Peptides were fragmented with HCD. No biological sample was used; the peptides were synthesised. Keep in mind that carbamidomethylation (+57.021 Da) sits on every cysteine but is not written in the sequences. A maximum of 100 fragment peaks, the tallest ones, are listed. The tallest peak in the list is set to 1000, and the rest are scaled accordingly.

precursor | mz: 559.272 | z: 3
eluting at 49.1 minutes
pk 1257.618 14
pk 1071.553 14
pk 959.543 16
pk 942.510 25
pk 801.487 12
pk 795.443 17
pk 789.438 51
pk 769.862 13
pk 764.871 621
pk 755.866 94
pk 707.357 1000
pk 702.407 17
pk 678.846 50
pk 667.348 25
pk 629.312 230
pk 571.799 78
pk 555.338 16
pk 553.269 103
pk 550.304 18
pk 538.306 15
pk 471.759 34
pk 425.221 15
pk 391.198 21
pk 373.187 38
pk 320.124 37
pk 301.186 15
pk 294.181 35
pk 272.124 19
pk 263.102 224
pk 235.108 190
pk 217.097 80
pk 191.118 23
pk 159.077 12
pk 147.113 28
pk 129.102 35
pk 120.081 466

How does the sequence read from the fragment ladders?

Precursor neutral mass is 1674.794 Da (m/z 559.272, charge state 3+).

y series (read from the C-terminus; start 19.018, water plus a proton):
y1 147.113: +128.095 = K
y2 294.181: +147.068 = F
y3 425.221: +131.040 = M
y4 538.306: +113.085 = L/I
y5 667.348: +129.042 = E
y6 795.443: +128.095 = K
y7 942.510: +147.067 = F
y8 1071.553: +129.043 = E
y 1257.618: +186.065 = a gap that could be W, or A + D, or E + G
Step from the final y ion to the whole peptide (MH+): 418.18 = a gap, not read here

b series, read from the N-terminus, beginning at a proton (1.007):
b2 263.102: +262.095 = a gap that could be D + F, or M + M
b3 320.124: +57.022 = G

b 320.124 plus y 1257.618 differs from the neutral mass plus two protons by 99.07 = V

That gives (262.095 Da)GV(186.065 Da)EFKELMFK; these steps do not settle the rest. L = Leu or Ile.

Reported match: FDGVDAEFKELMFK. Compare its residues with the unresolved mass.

262.095 = FD (calculated 262.095)
186.065 = DA (calculated 186.064)
The peptide's calculated mass is 1674.796 Da.

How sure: firm, 99%
Marked peaks:
120.081: F immonium
129.102: y1-H2O
147.113: y1
235.108: a2
263.102: b2
272.124: internal-DGV
294.181: y2
320.124: b3
425.221: y3
471.759: y7^2
538.306: y4
553.269: precursor-H2O^3
571.799: y9^2
629.312: y10^2
667.348: y5
678.846: y11^2
707.357: y12^2
755.866: y13-H2O^2
764.871: y13^2
795.443: y6
942.510: y7
1071.553: y8
1257.618: y10